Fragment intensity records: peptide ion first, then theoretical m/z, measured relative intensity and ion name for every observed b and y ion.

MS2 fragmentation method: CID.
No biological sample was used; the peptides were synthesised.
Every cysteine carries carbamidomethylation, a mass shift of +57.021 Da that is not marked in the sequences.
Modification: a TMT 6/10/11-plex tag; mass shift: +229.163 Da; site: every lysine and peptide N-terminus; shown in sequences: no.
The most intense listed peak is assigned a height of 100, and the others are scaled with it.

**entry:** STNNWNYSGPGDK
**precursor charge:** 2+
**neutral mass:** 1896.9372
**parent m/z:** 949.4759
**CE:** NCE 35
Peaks
317.202   5 <b1>
376.276   100 <y1>
418.250   7 <b2>
491.303   9 <y2>
532.293   18 <b3>
548.324   2 <y3>
626.812   3 <y9^2+>
645.377   45 <y4>
646.336   39 <b4>
702.398   63 <y5>
789.430   67 <y6>
791.378   1 <y12^2+>
832.415   31 <b5>
952.494   3 <y7>
1066.537   32 <y8>
1109.521   54 <b7>
1196.553   38 <b8>
1252.616   17 <y9>
1253.575   43 <b9>
1350.628   3 <b10>
1366.659   9 <y10>
1407.649   5 <b11>
1480.702   6 <y11>
1522.676   85 <b12>
1581.750   5 <y12>
END

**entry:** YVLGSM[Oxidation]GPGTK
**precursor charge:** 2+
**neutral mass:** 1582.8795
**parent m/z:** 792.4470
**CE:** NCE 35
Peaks
344.713   3 <y5^2+>
376.276   38 <y1>
393.234   58 <b1>
418.231   1 <y6^2+>
477.323   9 <y2>
490.258   4 <y8^2+>
492.302   100 <b2>
534.345   10 <y3>
546.800   4 <y9^2+>
596.334   9 <y10^2+>
605.386   83 <b3>
631.398   45 <y4>
662.407   58 <b4>
688.419   69 <y5>
749.440   46 <b5>
835.455   13 <y6>
896.475   33 <b6>
922.487   23 <y7>
953.496   15 <b7>
979.508   62 <y8>
1050.549   12 <b8>
1092.592   63 <y9>
1107.571   3 <b9>
1191.661   24 <y10>
1208.618   9 <b10>
END

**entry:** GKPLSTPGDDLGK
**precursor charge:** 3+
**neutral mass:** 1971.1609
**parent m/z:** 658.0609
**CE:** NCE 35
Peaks
287.192   2 <b1>
322.728   9 <b2^2+>
371.255   2 <b3^2+>
376.276   9 <y1>
427.797   21 <b4^2+>
433.297   46 <y2>
465.758   33 <y7^2+>
471.313   48 <b5^2+>
516.282   5 <y8^2+>
521.837   60 <b6^2+>
546.381   64 <y3>
598.874   8 <b8^2+>
616.340   3 <y10^2+>
644.450   18 <b2>
661.408   8 <y4>
664.867   1 <y11^2+>
713.901   100 <b10^2+>
770.443   19 <b11^2+>
776.435   10 <y5>
798.953   7 <b12^2+>
833.457   13 <y6>
843.496   3 <y12^2+>
854.586   6 <b4>
930.509   65 <y7>
941.618   8 <b5>
1031.557   5 <y8>
1042.666   20 <b6>
1118.589   4 <y9>
1311.767   2 <b9>
1328.726   6 <y11>
1426.794   2 <b10>
END

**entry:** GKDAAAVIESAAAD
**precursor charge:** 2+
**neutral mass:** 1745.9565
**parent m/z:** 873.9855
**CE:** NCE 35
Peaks
536.332   17 <b7^2+>
592.874   17 <b8^2+>
644.450   1 <b2>
657.395   32 <b9^2+>
700.911   28 <b10^2+>
736.430   38 <b11^2+>
759.477   14 <b3>
771.948   100 <b12^2+>
807.467   53 <b13^2+>
830.514   1 <b4>
901.551   2 <b5>
972.588   4 <b6>
1071.656   9 <b7>
1184.740   5 <b8>
1313.783   3 <b9>
END

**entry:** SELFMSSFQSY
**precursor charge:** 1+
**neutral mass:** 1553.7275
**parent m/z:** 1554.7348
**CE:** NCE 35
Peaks
446.245   8 <b2>
559.329   18 <b3>
706.397   40 <b4>
837.438   45 <b5>
924.470   35 <b6>
996.413   1 <y8>
1011.502   27 <b7>
1158.570   25 <b8>
1286.629   100 <b9>
1373.661   57 <b10>
END

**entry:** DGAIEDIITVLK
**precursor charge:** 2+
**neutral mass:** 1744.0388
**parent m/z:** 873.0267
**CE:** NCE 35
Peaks
345.197   70 <b1>
376.276   29 <y1>
402.219   4 <b2>
458.326   6 <y6^2+>
473.256   11 <b3>
489.360   35 <y2>
515.839   1 <y7^2+>
580.360   1 <y8^2+>
586.340   13 <b4>
588.428   16 <y3>
672.421   1 <y10^2+>
689.476   30 <y4>
700.932   2 <y11^2+>
715.382   19 <b5>
802.560   20 <y5>
830.409   76 <b6>
915.644   49 <y6>
943.493   22 <b7>
1030.671   17 <y7>
1056.578   20 <b8>
1157.625   8 <b9>
1159.714   16 <y8>
1256.694   10 <b10>
1272.798   7 <y9>
1343.835   3 <y10>
1369.778   18 <b11>
1400.856   100 <y11>
END

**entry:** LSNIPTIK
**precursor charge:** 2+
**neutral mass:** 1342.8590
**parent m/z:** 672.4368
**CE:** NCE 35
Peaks
343.254   14 <b1>
344.234   2 <y4^2+>
376.276   22 <y1>
430.286   7 <b2>
489.360   7 <y2>
544.329   38 <b3>
590.407   5 <y3>
657.413   71 <b4>
687.460   100 <y4>
800.544   9 <y5>
855.514   5 <b6>
914.587   9 <y6>
968.598   12 <b7>
1001.619   24 <y7>
END